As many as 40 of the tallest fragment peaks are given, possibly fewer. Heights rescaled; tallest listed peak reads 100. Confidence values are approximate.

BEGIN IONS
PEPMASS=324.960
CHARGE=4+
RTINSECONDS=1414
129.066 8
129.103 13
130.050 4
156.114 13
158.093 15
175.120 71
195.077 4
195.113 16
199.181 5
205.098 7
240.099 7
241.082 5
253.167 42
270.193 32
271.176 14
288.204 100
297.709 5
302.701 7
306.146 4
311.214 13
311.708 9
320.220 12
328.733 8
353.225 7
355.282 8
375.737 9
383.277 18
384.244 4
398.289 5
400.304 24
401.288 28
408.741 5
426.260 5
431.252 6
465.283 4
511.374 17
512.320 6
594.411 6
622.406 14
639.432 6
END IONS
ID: LRLKQQELLR
Confidence in the match: high, 99%
Calculated monoisotopic mass: 1295.8038 Da
Share of listed intensity explained: 71%
Backbone bonds with an ion: 7 of 9
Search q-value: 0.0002
Source protein: Transcriptional coactivator YAP1 (YAP1, P46937)
Residues: 318-327
Organism: Homo sapiens
Order not shown by the fragments: L1-R2, Q6-E7
Interpreted peaks:
m/z 158.093: y1-NH3
m/z 175.120: y1
m/z 253.167: b2-NH3
m/z 270.193: b2
m/z 271.176: y2-NH3
m/z 288.204: y2
m/z 311.214: b5-H2O^2
m/z 311.708: b5-NH3^2
m/z 320.220: b5^2
m/z 355.282: a3
m/z 375.737: b6-NH3^2
m/z 383.277: b3
m/z 398.289: internal RLK
m/z 401.288: y3
m/z 511.374: b4
m/z 512.320: y4-H2O
m/z 622.406: b5-NH3
m/z 639.432: b5

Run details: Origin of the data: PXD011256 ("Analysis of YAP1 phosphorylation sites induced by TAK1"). Material from Homo sapiens was analysed. Recorded for this sample: strain: HEK293T; material: cells; genotype: Flag-YAP with HA-TAK1 kinase-dead overexpression; extract: anti-Flag immunoprecipitate (YAP). Peptides were generated by digestion with trypsin. MS instrument: LTQ Orbitrap Elite | fragmentation: HCD.